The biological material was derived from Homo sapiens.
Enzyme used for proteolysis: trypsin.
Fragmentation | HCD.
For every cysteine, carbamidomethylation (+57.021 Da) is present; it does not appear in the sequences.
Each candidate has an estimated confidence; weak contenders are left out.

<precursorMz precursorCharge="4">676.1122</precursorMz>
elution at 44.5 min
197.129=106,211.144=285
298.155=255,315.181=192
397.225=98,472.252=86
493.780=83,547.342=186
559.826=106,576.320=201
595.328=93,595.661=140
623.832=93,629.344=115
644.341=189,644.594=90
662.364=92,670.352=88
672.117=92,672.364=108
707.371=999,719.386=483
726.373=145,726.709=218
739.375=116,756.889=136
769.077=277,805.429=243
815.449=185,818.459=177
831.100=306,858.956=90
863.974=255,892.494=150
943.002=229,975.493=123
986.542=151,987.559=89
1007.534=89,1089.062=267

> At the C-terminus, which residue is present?
Residue: lysine (K).

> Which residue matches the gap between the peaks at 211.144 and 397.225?
Gap 186.081: tryptophan (W), residue mass 186.079.

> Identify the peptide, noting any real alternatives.
  PIWKYETGPGGTSRGKPAVGDMLRK (confidence 0.99)

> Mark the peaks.
| m/z | ion |
|---|---|
| 547.342 | y4 |
| 662.364 | y5 |
| 719.386 | y6 |
| 818.459 | y7 |
| 986.542 | y9 |
| 493.780 | y9++ |
| 815.449 | y16++ |
| 863.974 | y17++ |
| 576.320 | y17+++ |
| 892.494 | y18++ |
| 595.328 | y18+++ |
| 943.002 | y19++ |
| 1007.534 | y20++ |
| 1089.062 | y21++ |
| 726.373 | y21+++ |
| 769.077 | y22+++ |
| 831.100 | y23+++ |
| 211.144 | b2 |
| 397.225 | b3 |
| 975.493 | b8 |
| 756.889 | b14-H2O++ |
| 315.181 | int. WK |
| 595.661 | y18+++ 13C |
| 726.709 | y21+++ 13C |

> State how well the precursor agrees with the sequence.
Error +1.0 ppm vs. calculated m/z 676.1115.